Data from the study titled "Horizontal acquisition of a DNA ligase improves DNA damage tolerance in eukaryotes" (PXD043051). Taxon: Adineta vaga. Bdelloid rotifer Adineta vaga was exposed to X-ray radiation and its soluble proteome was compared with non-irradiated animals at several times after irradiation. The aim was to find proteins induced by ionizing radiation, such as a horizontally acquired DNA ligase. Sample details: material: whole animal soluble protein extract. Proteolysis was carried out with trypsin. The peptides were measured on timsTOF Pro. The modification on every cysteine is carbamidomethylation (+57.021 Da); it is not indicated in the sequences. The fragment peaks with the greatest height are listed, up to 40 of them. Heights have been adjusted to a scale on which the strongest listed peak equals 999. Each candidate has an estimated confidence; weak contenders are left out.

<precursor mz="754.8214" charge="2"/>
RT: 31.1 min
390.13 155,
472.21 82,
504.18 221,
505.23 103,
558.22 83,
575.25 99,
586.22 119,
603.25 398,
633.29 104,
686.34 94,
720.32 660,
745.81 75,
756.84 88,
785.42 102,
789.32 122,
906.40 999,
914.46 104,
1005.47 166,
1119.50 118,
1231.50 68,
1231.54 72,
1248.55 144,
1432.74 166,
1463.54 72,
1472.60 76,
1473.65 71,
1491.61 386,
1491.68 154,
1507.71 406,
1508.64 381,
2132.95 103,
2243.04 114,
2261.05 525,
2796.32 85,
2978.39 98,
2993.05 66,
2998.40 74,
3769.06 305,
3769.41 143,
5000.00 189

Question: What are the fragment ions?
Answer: 505.23 = y(4), 633.29 = y(5) +Q, 720.32 = y(6) +S, 906.40 = y(7) +W, 1005.47 = y(8) +V, 1119.50 = y(9) +N, 1248.55 = y(10) +E, 390.13 = b(3) +MEE, 504.18 = b(4) +N, 603.25 = b(5) +V, 789.32 = b(6) +W, 586.22 = b(5)-NH3, 575.25 = a(5), 745.81 = precursor-H2O++, 1508.64 = precursor, 472.21 = internal-EENV

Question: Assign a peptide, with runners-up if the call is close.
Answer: MEENVWSQNEDK
Posterior probability: 99%

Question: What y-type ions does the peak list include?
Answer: y4, y5, y6, y7, y8, y9 and y10.